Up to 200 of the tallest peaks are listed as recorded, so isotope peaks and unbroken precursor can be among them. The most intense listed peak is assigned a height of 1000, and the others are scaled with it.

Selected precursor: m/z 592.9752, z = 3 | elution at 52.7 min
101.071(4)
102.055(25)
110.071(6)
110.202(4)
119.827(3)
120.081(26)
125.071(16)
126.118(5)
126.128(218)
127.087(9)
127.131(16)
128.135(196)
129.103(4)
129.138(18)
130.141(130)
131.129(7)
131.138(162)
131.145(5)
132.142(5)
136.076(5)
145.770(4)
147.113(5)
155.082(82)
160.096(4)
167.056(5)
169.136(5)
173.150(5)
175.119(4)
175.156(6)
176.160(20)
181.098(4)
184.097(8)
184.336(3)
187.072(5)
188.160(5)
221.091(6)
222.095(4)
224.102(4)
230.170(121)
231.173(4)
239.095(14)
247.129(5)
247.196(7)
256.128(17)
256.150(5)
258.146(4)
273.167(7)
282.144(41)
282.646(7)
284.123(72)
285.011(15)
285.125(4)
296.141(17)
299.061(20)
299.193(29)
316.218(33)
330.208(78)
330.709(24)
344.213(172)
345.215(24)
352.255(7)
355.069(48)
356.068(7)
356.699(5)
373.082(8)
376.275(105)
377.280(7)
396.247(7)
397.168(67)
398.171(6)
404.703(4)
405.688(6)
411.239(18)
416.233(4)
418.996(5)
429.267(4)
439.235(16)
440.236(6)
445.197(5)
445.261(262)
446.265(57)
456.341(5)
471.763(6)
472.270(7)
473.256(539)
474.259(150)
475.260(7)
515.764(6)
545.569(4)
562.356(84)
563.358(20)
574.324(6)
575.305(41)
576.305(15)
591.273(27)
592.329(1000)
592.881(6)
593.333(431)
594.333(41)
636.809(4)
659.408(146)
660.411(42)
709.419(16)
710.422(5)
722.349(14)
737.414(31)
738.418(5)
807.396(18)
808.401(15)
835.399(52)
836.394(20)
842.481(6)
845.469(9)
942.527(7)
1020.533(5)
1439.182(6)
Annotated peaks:
m/z 376.275: y1 +K[TMT6plex]
m/z 562.356: y2 +W
m/z 659.408: y3 +P
m/z 330.208: y3++
m/z 845.469: y5 +GE
m/z 942.527: y6 +P
m/z 471.763: y6++
m/z 397.168: b1 +[TMT6plex]-S[Phospho]
m/z 591.273: b3 +PP
m/z 835.399: b5 +PF
m/z 273.167: y2-NH3++
m/z 396.247: b2-H3PO4
m/z 737.414: b5-H3PO4
m/z 1020.533: b8-H3PO4
m/z 807.396: a5
m/z 284.123: internal PGE
m/z 439.235: internal PPPF
m/z 102.055: imm E
m/z 120.081: imm F
m/z 230.170: whole tag
m/z 126.118: reporter ion
m/z 126.128: reporter ion
m/z 127.131: reporter ion
m/z 128.135: reporter ion
m/z 129.138: reporter ion
m/z 130.141: reporter ion
m/z 131.138: reporter ion
m/z 131.145: reporter ion
m/z 132.142: reporter ion isotope
m/z 231.173: whole tag isotope
m/z 285.125: internal PGE isotope
m/z 330.709: y3++ isotope
m/z 377.280: y1 isotope
m/z 398.171: b1 isotope
m/z 440.236: internal PPPF isotope
m/z 472.270: y6++ isotope
m/z 563.358: y2 isotope
m/z 660.411: y3 isotope
m/z 738.418: b5-H3PO4 isotope
m/z 808.401: a5 isotope
Proposed sequence: [TMT6plex]-S[Phospho]PPPFPGEPWK[TMT6plex]
Chance of being right: 99%
Modified residues: a TMT 6/10/11-plex tag on the N-terminus, phosphorylation on S1 and a TMT 6/10/11-plex tag on K11
Monoisotopic mass: 1775.9054 Da
Share of listed intensity explained: 35%
Order not shown by the fragments: P4-F5, G7-E8

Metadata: The sample analysed here came from Mus musculus. Liver lysed in 8 M urea, reduced, alkylated and trypsin-digested. Peptides TMT-labelled and pooled, fractionated by high-pH reverse-phase HPLC into 12 fractions, IMAC phosphopeptide enrichment, then LC-MS/MS on a Q Exactive Plus. Sample conditions: material: liver; extract: phosphopeptides (IMAC enrichment). Digest: trypsin. Recorded with HCD fragmentation (instrument: Q Exactive Plus).